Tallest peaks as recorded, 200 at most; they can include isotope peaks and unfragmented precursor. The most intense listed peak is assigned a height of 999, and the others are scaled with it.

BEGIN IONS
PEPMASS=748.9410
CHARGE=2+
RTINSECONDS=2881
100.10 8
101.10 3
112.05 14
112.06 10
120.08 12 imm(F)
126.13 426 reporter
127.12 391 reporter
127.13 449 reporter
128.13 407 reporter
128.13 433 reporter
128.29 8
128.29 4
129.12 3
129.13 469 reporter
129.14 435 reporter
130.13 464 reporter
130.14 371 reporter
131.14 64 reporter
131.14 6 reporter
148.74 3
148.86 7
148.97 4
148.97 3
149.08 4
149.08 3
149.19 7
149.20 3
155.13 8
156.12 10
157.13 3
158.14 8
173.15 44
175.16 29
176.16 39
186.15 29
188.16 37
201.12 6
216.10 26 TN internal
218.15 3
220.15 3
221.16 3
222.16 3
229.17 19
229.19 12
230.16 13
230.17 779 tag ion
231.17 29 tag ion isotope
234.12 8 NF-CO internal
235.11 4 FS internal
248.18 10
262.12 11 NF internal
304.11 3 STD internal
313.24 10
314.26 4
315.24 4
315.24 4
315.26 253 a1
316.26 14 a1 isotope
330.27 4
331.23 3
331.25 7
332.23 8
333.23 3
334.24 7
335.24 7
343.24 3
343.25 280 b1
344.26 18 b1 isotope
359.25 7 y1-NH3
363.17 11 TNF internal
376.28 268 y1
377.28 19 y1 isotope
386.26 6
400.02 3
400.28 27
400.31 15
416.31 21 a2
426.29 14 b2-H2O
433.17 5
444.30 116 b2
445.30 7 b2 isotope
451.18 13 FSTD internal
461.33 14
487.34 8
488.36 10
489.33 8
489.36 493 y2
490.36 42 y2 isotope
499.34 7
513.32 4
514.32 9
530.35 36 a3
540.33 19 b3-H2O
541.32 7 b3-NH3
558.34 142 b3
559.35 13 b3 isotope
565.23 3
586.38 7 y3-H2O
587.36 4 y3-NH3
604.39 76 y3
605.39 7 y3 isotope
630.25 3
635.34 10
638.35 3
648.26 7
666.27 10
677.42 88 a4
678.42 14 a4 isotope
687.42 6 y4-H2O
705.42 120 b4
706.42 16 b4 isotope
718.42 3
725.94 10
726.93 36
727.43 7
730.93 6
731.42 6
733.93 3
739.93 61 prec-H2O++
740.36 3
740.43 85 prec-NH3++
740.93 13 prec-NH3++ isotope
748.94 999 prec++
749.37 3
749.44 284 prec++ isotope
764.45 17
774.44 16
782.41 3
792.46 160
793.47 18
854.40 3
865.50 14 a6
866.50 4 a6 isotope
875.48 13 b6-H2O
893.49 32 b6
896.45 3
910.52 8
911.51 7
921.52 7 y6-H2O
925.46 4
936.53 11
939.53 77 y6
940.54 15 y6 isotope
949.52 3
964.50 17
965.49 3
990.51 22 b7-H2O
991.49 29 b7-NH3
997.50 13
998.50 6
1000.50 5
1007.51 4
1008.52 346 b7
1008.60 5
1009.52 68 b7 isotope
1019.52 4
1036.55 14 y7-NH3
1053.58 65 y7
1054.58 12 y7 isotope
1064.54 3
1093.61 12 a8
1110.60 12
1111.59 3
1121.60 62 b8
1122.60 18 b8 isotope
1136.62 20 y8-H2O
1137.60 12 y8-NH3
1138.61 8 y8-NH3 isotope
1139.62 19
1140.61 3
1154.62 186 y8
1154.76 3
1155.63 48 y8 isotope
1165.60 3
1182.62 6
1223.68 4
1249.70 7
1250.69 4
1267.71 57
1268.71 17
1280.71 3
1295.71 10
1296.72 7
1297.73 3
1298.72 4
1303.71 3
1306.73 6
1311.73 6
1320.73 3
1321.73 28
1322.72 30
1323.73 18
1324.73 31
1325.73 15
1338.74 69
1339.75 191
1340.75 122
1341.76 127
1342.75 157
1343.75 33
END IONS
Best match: [TMT6plex]-ITNFSTDIK[TMT6plex]
Conf.: near certain
Competing matches: n/a
Calculated monoisotopic mass: 1495.8652 Da
Precursor mass error: +1.5 ppm
Cleavages seen: 7 of 8
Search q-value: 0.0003
Order not fixed by the main ion series: S5-T6

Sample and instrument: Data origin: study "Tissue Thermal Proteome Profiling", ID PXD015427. The sample originates from Rattus norvegicus. Proteins were cut into peptides with trypsin. Fragmentation by HCD; spectra measured on Q Exactive.